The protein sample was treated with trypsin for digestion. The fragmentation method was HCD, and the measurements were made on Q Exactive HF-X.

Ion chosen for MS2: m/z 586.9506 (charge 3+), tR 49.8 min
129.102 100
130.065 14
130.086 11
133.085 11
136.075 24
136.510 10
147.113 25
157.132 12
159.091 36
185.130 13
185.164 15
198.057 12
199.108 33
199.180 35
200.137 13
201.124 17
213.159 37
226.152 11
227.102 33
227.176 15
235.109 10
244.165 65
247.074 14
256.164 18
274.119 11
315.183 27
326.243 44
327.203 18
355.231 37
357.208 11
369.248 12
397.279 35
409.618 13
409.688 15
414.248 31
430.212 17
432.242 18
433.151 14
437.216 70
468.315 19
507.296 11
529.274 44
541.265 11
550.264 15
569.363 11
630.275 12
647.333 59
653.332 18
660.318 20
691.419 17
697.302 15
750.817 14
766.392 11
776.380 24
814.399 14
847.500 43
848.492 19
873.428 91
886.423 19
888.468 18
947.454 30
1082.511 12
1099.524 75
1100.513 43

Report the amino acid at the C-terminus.
That is lysine (K).

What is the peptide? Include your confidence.
MDWKVPEPESQTSPK, firm

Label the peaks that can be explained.
129.102: y1-H2O; 130.086: y1-NH3; 147.113: y1; 159.091: imm W; 244.165: y2; 247.074: b2; 414.248: internal WKV; 432.242: y4; 433.151: b3; 437.216: y8^2+; 529.274: internal DWKV; 541.265: y10-H2O^2+; 550.264: y10^2+; 630.275: internal PESQTS; 647.333: y6; 660.318: b5; 776.380: y7; 814.399: y14^2+; 873.428: y8; 886.423: b7; 1082.511: y10-NH3; 1099.524: y10

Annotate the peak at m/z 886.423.
m/z 886.423, ion b7, the first 7 residues (MDWKVPE), charge 1+.